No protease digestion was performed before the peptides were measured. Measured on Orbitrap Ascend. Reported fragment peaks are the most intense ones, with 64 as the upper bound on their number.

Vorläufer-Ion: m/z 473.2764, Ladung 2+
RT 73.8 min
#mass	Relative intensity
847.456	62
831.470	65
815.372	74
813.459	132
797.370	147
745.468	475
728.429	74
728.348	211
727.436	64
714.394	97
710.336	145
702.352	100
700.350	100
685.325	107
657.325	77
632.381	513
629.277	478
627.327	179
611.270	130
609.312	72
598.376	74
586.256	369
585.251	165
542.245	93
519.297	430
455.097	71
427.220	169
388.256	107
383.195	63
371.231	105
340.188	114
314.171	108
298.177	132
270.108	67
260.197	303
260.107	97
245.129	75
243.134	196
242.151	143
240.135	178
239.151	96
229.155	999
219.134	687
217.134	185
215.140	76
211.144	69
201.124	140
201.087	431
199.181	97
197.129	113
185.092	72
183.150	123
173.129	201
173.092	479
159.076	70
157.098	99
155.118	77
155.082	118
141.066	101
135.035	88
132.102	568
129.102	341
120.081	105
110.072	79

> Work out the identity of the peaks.
132.102 (y(1)); 173.092 (a(2)); 201.087 (b(2)); 260.197 (y(2)); 314.171 (b(3)); 371.231 (y(3)-NH3); 388.256 (y(3)); 519.297 (y(4)); 632.381 (y(5)); 745.468 (y(6))

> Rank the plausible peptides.
AEILMQKL [almost certain, 99%]

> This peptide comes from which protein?
E3 ubiquitin-protein ligase TRIP12 (TRIP12, Q14669), residues 906 to 913.